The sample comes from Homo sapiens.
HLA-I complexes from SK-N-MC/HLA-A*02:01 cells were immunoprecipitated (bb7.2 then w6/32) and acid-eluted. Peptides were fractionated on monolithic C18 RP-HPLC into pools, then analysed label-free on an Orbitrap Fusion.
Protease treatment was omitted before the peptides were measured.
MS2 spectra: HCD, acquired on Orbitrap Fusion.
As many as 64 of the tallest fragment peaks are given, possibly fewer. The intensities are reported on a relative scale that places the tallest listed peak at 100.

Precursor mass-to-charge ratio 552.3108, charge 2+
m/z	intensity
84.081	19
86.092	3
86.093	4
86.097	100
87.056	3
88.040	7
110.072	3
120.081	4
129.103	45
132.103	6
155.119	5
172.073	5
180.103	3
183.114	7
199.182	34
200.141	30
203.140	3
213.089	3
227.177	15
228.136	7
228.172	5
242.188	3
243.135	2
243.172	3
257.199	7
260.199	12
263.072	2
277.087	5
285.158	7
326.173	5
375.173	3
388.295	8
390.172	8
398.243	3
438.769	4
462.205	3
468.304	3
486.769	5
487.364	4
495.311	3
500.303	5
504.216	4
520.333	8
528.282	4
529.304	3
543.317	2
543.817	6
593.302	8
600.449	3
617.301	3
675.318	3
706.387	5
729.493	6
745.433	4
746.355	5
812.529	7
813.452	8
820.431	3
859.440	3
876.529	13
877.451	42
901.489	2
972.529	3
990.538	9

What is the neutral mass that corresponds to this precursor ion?
1102.607 Da, calculated as (m/z − 1.00728) × 2.

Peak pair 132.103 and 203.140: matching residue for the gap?
Gap 71.037: alanine (A), residue mass 71.037.

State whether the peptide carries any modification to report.
Yes, list oxidation on M8.

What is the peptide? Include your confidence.
ILGNLKDM[Oxidation]AL
Chance of being right: 99%

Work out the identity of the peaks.
84.081 [imm(K-NH3)], 86.097 [imm(L/I)], 87.056 [imm(N)], 88.040 [imm(D)], 132.103 [y1], 172.073 [int GN], 199.182 [a2], 203.140 [y2], 227.177 [b2], 242.188 [int LK], 263.072 [int DM[Oxidation]], 285.158 [int LGN], 398.243 [b4], 462.205 [int KDM[Oxidation]A], 486.769 [b9^2], 529.304 [y5-CH4SO], 593.302 [y5], 706.387 [y6], 813.452 [y8-CH4SO], 820.431 [y7], 859.440 [y8-H2O], 877.451 [y8], 901.489 [b8], 972.529 [b9], 990.538 [y9]
Probable second peptide in the scan: NLM[Oxidation]EIVKKL, 2+, precursor 552.33. Ions: 228.136 [b2], 260.199 [y2], 375.173 [b3], 388.295 [y3], 487.364 [y4], 504.216 [b4], 600.449 [y5], 617.301 [b5], 729.493 [y6], 876.529 [y7]